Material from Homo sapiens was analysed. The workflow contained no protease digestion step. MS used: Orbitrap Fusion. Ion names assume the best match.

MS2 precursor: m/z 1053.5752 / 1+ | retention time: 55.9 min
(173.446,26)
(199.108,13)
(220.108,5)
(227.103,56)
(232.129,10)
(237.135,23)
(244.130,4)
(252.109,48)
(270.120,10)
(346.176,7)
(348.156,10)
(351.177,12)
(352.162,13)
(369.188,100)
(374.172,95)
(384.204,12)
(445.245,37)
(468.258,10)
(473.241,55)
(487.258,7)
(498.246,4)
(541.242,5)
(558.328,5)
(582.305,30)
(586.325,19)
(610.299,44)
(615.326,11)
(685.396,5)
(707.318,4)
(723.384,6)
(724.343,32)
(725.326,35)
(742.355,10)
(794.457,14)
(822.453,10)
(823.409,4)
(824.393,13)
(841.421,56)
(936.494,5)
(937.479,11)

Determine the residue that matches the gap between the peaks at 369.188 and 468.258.
The residue matching the gap of 99.070 is valine (V), residue mass 99.068.

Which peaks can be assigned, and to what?
m/z 232.13: y2+
m/z 351.18: y3-H2O+
m/z 369.19: y3+
m/z 374.17: internal-PEF
m/z 384.20: internal-FVH
m/z 468.26: y4+
m/z 473.24: internal-VPEF
m/z 498.25: internal-FVHN
m/z 558.33: a5+
m/z 586.33: b5+
m/z 610.30: internal-PEFVH
m/z 615.33: y5+
m/z 685.40: b6+
m/z 724.34: internal-PEFVHN
m/z 794.46: a7+
m/z 822.45: b7+
m/z 823.41: y7-H2O+
m/z 824.39: y7-NH3+
m/z 841.42: y7+
m/z 936.49: b8+

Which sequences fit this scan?
LVPEFVHNV
Confidence: confident, 99%

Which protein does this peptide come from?
Protein TANC2 (TANC2, Q9HCD6), residues 467 to 475.